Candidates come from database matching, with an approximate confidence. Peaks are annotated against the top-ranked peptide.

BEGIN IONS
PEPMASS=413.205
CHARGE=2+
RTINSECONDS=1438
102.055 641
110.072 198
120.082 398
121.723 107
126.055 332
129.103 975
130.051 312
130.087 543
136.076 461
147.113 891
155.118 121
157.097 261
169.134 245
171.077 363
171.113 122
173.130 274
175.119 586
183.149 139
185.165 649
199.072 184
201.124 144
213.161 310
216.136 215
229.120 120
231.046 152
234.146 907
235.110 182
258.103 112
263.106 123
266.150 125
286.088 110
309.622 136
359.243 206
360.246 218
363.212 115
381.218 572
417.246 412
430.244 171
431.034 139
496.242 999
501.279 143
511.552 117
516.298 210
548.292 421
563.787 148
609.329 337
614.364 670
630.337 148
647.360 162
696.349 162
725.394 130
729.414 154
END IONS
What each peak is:
- 102.06: a1
- 120.08: immonium F
- 129.10: y1-H2O
- 130.09: y1-NH3
- 147.11: y1
- 199.07: b2-H2O
- 216.14: y2-H2O
- 234.15: y2
- 381.22: y3
- 496.24: y4
- 609.33: y5
Top candidate: ESLDFSK
Match confidence: 99%
Formula: C36H56N8O14 | Monoisotopic mass: 824.3916 Da | Explained intensity: 41% | Order not fixed by the main ion series: E1-S2

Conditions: Sample origin: Saccharomyces cerevisiae. Sample details: material: mitochondria; genotype: wild type; method: Orbitrap Exploris 480, DDA positive mode. Cleaved with trypsin. The fragmentation method was HCD.